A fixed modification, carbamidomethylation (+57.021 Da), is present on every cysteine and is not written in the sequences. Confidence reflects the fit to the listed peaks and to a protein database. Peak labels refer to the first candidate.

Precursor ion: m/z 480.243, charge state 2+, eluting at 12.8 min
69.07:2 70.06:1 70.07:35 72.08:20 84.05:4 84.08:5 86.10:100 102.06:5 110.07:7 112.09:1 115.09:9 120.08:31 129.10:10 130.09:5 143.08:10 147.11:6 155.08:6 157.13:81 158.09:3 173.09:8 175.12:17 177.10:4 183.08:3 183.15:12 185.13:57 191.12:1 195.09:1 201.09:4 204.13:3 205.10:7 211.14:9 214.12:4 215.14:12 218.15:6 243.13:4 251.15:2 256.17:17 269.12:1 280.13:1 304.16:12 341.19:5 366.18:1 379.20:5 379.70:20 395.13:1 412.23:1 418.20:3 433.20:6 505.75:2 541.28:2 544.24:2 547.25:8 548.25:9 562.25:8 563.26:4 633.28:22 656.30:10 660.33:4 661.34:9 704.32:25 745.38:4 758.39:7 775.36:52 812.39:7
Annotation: 175.12 -> y1 +R, 304.16 -> y2 +E, 433.20 -> y3 +E, 562.25 -> y4 +E, 633.28 -> y5 +A, 704.32 -> y6 +A, 775.36 -> y7 +A, 185.13 -> b2 +AL, 256.17 -> b3 +A, 158.09 -> y1-NH3, 544.24 -> y4-H2O, 157.13 -> a2, 115.09 -> int. AA-CO, 143.08 -> int. AA, 173.09 -> int. AE-CO, 183.08 -> int. AE-H2O, 201.09 -> int. AE, 214.12 -> int. AAA, 84.05 -> imm. E-H2O, 86.10 -> imm. L/I, 102.06 -> imm. E, 112.09 -> imm. R-NH3
Proposed sequence: ALAAAEEER 0.99
Molecular formula: C39H66N12O16
Calculated monoisotopic mass: 958.4720 Da
Taxon: Myxococcus xanthus
Precursor neutral mass: 958.471 Da
Likely also present: FGVDEAHGK, 2+, precursor 480.23. Ions: 147.11 -> y1, 204.13 -> y2, 205.10 -> b2, 341.19 -> y3, 412.23 -> y4, 541.28 -> y5, 656.30 -> y6, 812.39 -> y8

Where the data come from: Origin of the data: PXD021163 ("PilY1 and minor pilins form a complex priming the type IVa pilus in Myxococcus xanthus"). The sample is from Myxococcus xanthus DK 1622. Sample details: strain: DK1622 derivative. Proteolysis: trypsin. Measurements were performed with Q Exactive as the instrument.